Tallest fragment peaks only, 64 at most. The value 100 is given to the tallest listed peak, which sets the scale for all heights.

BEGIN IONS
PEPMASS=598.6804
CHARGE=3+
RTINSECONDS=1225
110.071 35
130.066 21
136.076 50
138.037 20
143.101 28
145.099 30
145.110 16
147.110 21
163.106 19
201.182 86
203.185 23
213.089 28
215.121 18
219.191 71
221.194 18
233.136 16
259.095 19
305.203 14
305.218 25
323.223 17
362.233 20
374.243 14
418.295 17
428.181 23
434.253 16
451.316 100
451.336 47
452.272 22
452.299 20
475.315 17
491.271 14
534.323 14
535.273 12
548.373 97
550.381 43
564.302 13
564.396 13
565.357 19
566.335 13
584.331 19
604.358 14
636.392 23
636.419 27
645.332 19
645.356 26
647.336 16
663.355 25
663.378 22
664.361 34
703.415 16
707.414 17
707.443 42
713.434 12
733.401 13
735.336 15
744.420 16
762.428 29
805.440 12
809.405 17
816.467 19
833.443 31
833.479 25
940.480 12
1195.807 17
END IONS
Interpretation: (+304.21)-EGATVAFTYVK(+304.21)
Chance of being right: 99%
Runners-up: none found
Elemental formula: C69[13C]14H132N18[15N]2O23
Theoretical neutral mass: 1793.0185 Da
Bond coverage: 7 of 10
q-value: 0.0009
Annotation: 451.316 is y1; 136.076 is Y immonium; 550.381 is y2; 762.428 is b5; 645.356 is b4-H2O; 663.355 is b4; 744.420 is b5-H2O; 434.253 is b1; 491.271 is b2; 534.323 is a3; 566.335 is y7 2+; 713.434 is y3

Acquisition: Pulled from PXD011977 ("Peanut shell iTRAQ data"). The sample derives from Arachis hypogaea. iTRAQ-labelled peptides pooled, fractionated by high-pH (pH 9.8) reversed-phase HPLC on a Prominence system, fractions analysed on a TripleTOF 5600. Sample conditions: run type: fraction series; material: shell; extract: high-pH reversed-phase peptide fraction; itraq channels: mixed treatment conditions. The protein sample was treated with trypsin for digestion. Acquired on TripleTOF 5600.